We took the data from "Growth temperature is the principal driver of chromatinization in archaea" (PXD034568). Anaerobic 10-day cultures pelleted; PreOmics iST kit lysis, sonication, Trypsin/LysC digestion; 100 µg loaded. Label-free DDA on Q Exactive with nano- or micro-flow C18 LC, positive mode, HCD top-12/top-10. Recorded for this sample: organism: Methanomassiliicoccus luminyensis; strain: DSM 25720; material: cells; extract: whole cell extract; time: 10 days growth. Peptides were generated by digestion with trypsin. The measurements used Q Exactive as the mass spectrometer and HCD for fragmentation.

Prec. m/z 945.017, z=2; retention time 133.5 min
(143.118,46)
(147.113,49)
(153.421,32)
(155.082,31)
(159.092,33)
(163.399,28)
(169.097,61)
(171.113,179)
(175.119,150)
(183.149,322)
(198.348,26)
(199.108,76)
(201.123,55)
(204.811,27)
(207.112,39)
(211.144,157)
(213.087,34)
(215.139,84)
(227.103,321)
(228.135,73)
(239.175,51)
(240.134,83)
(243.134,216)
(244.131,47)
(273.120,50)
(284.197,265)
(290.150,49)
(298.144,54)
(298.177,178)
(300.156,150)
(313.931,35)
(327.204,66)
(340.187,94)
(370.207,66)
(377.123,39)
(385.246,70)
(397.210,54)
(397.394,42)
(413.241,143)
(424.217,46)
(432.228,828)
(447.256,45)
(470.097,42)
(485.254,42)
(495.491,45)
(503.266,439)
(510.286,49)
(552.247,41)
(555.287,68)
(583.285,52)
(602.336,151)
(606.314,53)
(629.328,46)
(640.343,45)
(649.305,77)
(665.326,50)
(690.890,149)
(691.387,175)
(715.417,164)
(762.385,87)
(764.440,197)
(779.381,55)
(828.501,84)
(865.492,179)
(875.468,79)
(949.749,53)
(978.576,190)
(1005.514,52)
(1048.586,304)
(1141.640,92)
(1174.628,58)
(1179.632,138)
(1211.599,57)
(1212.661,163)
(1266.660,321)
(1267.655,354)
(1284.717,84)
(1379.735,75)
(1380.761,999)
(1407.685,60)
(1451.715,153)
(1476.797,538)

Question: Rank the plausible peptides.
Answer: LGLEPLSMGYIIVAPGMK (confidence 99%)

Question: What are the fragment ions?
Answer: 143.12 a2+; 147.11 y1+; 171.11 b2+; 284.20 b3+; 298.18 int(PLS); 300.16 int(GLE); 340.19 int(LEP); 385.25 a4+; 397.21 int(GLEP); 413.24 b4+; 432.23 y4+; 503.27 y5+; 602.34 y6+; 649.31 int(PLSMGY); 715.42 y7+; 828.50 y8+; 1048.59 y10+; 1174.63 b11+; 1179.63 y11+; 1266.66 y12+; 1267.66 y12+ 13C; 1379.74 y13+; 1476.80 y14+

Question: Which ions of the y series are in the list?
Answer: y1, y4, y5, y6, y7, y8, y10, y11, y12, y13 and y14.

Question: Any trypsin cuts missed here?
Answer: The peptide contains none.

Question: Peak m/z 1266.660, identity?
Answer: The ion at m/z 1266.660 is y12+, corresponding to the last 12 residues (SMGYIIVAPGMK), charge 1+.